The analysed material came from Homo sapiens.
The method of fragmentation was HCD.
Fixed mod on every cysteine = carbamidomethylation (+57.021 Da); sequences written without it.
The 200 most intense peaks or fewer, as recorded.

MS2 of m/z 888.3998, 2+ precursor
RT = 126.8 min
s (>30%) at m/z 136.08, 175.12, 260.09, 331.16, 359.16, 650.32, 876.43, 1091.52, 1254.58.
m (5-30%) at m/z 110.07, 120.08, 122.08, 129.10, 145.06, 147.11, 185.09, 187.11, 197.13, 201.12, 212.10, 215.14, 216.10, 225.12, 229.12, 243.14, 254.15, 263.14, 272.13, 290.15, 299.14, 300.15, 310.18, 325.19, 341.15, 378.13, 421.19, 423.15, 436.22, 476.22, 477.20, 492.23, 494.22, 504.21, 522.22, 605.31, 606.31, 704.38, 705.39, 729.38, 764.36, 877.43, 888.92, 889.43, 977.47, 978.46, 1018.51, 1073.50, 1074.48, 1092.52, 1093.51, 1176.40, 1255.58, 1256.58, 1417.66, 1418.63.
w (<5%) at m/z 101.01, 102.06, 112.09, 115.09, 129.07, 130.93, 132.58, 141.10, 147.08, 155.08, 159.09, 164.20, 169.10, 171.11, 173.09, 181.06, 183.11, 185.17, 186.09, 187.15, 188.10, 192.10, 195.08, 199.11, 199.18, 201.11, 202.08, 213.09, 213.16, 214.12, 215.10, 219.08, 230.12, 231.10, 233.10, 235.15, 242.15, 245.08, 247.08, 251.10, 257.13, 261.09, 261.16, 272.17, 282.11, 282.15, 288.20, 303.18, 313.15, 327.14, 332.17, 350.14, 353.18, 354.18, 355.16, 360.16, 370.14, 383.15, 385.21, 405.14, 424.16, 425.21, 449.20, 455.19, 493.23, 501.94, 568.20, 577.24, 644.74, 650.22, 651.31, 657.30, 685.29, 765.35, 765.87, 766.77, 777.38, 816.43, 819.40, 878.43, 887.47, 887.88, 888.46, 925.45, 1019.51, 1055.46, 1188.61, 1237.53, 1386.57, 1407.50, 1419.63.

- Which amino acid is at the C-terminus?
  R, that is, arginine.

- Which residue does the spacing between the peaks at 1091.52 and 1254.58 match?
  The gap equals 163.06 and corresponds to tyrosine (Y), which has a residue mass of 163.06.

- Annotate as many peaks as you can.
  y1 +R at 175.12 | y2 +D at 290.15 | y3 +M at 421.19 | y4 +A at 492.23 | y5 +L at 605.31 | y6 +V at 704.38 | y8 +GD at 876.43 | y9 +T at 977.47 | y10 +N at 1091.52 | y11 +Y at 1254.58 | y12 +Y at 1417.66 | b2 +SG at 145.06 | b3 +D at 260.09 | b4 +V at 359.16 | b5 +Y at 522.22 | b4-H2O at 341.15 | b5-H2O at 504.21 | a4 at 331.16 | a5 at 494.22 | internal VL-CO at 185.17 | internal DV-CO at 187.11 | internal NT-CO at 188.10 | internal VL at 213.16 | internal DV at 215.10 | internal NT at 216.10 | internal MD-CO at 219.08 | internal VY-CO at 235.15 | internal MD at 247.08 | internal VY at 263.14 | internal GDV at 272.13 | internal YY-CO at 299.14 | internal YY at 327.14 | internal GDVL at 385.21 | imm(R-NH3) at 112.09 | imm(Y) at 136.08 | b3 iso1 at 261.09 | a4 iso1 at 332.17 | b4 iso1 at 360.16 | y4 iso1 at 493.23 | y5 iso1 at 606.31 | y6 iso1 at 705.39 | y8 iso1 at 877.43 | y8 iso2 at 878.43 | y10 iso1 at 1092.52 | y11 iso1 at 1255.58 | y11 iso2 at 1256.58

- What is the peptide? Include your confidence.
  1. SGDVYYNTGDVLAMDR - 90%

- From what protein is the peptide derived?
  Long-chain fatty acid transport protein 5 (SLC27A5, Q9Y2P5), residues 526 to 541.

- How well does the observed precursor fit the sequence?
  That is an error of +1.0 ppm, since the calculated m/z is 888.3989.

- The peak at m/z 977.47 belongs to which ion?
  For m/z 977.47, the assignment is y9: the last 9 residues (TGDVLAMDR), charge 1+.

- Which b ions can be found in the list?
  b2, b3, b4 and b5.